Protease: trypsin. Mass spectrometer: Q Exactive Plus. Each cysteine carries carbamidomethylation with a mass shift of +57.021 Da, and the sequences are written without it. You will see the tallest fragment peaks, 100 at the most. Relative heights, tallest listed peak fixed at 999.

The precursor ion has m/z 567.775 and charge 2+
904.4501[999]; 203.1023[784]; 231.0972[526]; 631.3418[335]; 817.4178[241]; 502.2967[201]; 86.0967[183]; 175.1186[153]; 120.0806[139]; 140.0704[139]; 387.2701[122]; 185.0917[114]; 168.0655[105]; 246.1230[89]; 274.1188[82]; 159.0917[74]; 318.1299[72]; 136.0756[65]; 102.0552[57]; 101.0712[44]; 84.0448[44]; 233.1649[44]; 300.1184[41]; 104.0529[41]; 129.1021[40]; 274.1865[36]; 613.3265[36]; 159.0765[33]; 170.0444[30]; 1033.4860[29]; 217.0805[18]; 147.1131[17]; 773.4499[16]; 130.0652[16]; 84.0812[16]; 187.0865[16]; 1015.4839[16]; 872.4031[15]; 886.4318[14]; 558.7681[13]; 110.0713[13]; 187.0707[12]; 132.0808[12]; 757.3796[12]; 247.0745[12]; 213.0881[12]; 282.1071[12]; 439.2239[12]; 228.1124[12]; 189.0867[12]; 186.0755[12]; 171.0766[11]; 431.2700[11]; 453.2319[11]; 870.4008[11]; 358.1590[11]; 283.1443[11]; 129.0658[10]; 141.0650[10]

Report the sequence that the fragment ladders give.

The precursor, m/z 567.775 with charge state 2+, has neutral mass 1133.535 Da.

y ladder, read from the C-terminal end, beginning with water plus a proton (19.018):
y1 175.1186: +156.1008 = R
y2 274.1865: +99.0679 = V
y3 387.2701: +113.0836 = L/I
y4 502.2967: +115.0266 = D
y5 631.3418: +129.0451 = E
y6 817.4178: +186.0760 = W
y7 904.4501: +87.0323 = S
y8 1033.4860: +129.0359 = E
Spacing between the final y ion and MH+: 101.06 = T

Start at 1.007 (a proton) and follow the b series from the N-terminus:
b2 231.0972: +230.0899 = a gap that fits E + T, or M + V (order open)
b3 318.1299: +87.0327 = S

The matching peptide is TESWEDLVR; 1133.535 Da is its calculated mass. Note that the steps do not separate L from I.

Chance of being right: 99%
Matched peaks: {"84.0448": "E-H2O immonium", "86.0967": "L/I immonium", "102.0552": "E immonium", "159.0917": "W immonium", "175.1186": "y_1", "189.0867": "internal ES-CO", "203.1023": "a_2", "213.0881": "b_2-H2O", "217.0805": "internal ES", "231.0972": "b_2", "246.1230": "internal SW-CO", "274.1188": "internal SW", "274.1865": "y_2", "300.1184": "b_3-H2O", "318.1299": "b_3", "358.1590": "internal EDL", "387.2701": "y_3", "502.2967": "y_4", "558.7681": "p-H2O++", "613.3265": "y_5-H2O", "631.3418": "y_5", "817.4178": "y_6", "886.4318": "y_7-H2O", "904.4501": "y_7", "1015.4839": "y_8-H2O", "1033.4860": "y_8"}